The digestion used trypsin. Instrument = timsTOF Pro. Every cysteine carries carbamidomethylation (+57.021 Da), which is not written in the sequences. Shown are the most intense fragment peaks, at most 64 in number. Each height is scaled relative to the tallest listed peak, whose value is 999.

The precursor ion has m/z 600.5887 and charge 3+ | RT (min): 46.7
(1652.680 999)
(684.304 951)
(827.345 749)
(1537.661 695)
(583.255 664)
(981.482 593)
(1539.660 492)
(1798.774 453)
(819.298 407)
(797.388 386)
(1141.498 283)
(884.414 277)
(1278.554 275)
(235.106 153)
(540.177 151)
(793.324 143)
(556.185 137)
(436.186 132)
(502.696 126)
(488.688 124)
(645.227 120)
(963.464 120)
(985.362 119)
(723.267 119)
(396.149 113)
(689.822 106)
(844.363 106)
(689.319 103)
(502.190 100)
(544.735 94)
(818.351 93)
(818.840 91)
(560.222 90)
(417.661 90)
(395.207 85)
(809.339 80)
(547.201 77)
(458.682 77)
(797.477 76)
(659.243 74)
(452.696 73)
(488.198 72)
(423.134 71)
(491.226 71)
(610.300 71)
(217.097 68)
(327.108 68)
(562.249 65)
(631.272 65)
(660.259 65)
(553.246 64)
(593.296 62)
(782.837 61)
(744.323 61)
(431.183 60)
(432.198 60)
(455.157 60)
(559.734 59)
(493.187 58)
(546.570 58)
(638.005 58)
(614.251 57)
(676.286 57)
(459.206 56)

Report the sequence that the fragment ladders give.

The neutral mass of the precursor (m/z 600.5887, 3+) is 1798.744 Da.

y series, C-terminal end first, starting from the mass of water plus a proton (19.018):
y 436.186: +417.168 = residues left unassigned
y 583.255: +147.069 = F
y 684.304: +101.049 = T
y 797.388: +113.084 = L/I
y 884.414: +87.026 = S
y 981.482: +97.068 = P
y 1141.498: +160.016 = C(+57.02)
y 1278.554: +137.056 = H
y 1537.661: +259.107 = tentatively C(+57.02) + V, or M + Q, order unknown
y 1652.680: +115.019 = D
From the last y ion to the intact peptide (MH+): 147.07 = F

The b ladder begins at 1.007 (a proton) and is read from the N-terminus:
b 423.134: +422.127 = residues left unassigned
b 819.298: +396.164 = residues left unassigned

From b 423.134, y 1537.661 and the neutral mass: 160.04 = C(+57.02)
From b 423.134, y 1278.554 and the neutral mass: 99.07 = V

Putting the steps together: FDCVHCPSLTF(417.168 Da). This is not a full sequence. Read L as L or I.

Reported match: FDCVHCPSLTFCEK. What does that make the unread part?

417.168 = C(+57.02)EK (calculated 417.168)
The whole peptide comes to 1798.748 Da, against 1798.744 measured.

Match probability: 0.99
Peak identities:
y(13) 1652.68
y(5) 684.30
y(12) 1537.66
y(4) 583.26
y(8) 981.48
b(6) 819.30
y(6) 797.39
y(9) 1141.50
y(7) 884.41
y(10) 1278.55
a(2) 235.11
y(3) 436.19
b(8)^2 iso1 502.70
y(8)-H2O 963.46
b(8)-H2O 985.36
y(11)^2 iso1 689.82
y(11)^2 689.32
b(8)^2 502.19
b(7)^2 458.68
b(3) 423.13
y(9)-H2O^2 562.25
y(10)-NH3^2 631.27
b(8)-H2O^2 493.19